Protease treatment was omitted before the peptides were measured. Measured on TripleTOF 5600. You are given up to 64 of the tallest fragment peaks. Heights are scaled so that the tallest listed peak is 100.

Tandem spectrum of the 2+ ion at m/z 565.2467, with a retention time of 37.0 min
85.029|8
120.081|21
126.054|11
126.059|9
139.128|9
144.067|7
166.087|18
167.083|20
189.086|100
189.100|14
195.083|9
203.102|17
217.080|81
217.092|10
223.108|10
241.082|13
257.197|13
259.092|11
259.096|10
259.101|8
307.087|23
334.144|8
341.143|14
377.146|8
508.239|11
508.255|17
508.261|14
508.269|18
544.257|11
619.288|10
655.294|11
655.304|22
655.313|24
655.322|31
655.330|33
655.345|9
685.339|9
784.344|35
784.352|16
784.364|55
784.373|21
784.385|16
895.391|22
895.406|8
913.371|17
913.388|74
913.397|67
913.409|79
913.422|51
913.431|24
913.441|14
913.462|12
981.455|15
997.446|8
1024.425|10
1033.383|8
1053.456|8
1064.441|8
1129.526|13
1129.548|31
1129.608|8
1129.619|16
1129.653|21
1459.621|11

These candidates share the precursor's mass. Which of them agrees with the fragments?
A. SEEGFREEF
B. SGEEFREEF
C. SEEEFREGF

C, that is, SEEEFREGF.

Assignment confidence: very strong, 99%
Ion assignments: 166.087: y1; 223.108: y2; 508.255: y4; 655.322: y5; 784.364: y6; 913.409: y7; 217.080: b2; 334.144: y3-H2O; 895.391: y7-H2O; 189.086: a2; 120.081: imm(F)